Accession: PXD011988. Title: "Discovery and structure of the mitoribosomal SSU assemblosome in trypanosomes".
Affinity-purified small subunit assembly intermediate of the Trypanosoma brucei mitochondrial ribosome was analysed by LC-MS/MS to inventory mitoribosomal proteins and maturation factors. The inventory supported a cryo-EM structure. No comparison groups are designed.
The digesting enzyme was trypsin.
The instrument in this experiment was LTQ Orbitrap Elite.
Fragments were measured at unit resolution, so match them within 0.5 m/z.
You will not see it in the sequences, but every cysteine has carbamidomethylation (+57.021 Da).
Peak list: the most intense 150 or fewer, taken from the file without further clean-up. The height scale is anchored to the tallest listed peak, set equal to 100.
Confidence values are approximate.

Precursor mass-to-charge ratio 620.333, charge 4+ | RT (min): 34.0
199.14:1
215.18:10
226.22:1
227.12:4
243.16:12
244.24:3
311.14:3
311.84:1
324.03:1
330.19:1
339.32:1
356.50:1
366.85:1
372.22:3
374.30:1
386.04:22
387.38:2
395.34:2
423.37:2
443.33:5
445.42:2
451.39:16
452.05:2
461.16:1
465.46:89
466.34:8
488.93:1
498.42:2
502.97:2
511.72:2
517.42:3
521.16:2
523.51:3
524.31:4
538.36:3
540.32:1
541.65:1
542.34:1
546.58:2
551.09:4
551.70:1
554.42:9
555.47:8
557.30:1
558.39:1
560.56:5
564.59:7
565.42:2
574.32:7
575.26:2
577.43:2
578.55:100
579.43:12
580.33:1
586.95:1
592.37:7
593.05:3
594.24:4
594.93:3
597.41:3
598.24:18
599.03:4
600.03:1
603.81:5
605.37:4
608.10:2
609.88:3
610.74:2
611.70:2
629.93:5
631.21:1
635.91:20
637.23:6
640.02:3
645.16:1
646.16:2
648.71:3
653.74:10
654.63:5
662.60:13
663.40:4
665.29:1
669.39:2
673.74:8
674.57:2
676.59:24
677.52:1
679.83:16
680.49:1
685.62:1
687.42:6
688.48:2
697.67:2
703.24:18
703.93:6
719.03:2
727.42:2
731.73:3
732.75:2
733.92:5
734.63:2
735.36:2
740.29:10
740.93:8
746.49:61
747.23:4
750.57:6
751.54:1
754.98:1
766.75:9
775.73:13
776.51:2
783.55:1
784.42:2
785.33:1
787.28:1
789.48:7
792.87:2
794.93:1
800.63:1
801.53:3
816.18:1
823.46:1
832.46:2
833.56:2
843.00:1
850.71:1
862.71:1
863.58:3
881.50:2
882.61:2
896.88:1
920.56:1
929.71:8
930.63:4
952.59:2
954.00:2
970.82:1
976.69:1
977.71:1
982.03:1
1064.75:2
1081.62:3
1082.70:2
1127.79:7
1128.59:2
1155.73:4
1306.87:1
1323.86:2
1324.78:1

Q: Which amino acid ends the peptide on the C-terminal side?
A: R (arginine).

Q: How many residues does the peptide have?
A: The peptide has 22 residues.

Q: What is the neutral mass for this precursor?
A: Multiplying (m/z − 1.00728) by 4 gives a neutral mass of 2477.303 Da.

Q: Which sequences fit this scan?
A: LEEAMLNKPTPVPEPPNPHLVR (0.99)

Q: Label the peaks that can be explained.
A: y(3) (387.38), y(10) (1155.73), y(10)^2 (578.55), y(12)^2 (676.59), y(12)^3 (451.39), y(16)^3 (598.24), y(17)^3 (635.91), y(18)^3 (679.83), y(19)^3 (703.24), y(20)^3 (746.49), b(2) (243.16), b(3) (372.22), b(4) (443.33), b(5) (574.32), b(6) (687.42), b(7) (801.53), b(10) (1127.79), b(12)^2 (662.60), y(15)-H2O^3 (554.42), y(18)-H2O^3 (673.74), b(12)-H2O^2 (653.74), a(2) (215.18), b(8)^2 or y(8)^2 (465.46), b(14)-H2O^2 or y(14)-H2O^2 (766.75), b(14)^2 or y(14)^2 (775.73), y(8) or b(8) (929.71), b(5) iso1 (575.26), b(6) iso1 (688.48)

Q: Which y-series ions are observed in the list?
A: y3, y10, y12, y16, y17, y18, y19 and y20.

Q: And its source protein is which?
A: Uncharacterized protein (Tb11.02.3180, Q385L8), residues 318 to 339.

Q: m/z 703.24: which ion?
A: Assignment for m/z 703.24: y(19)^3, i.e. the last 19 residues (AMLNKPTPVPEPPNPHLVR), charge 3+.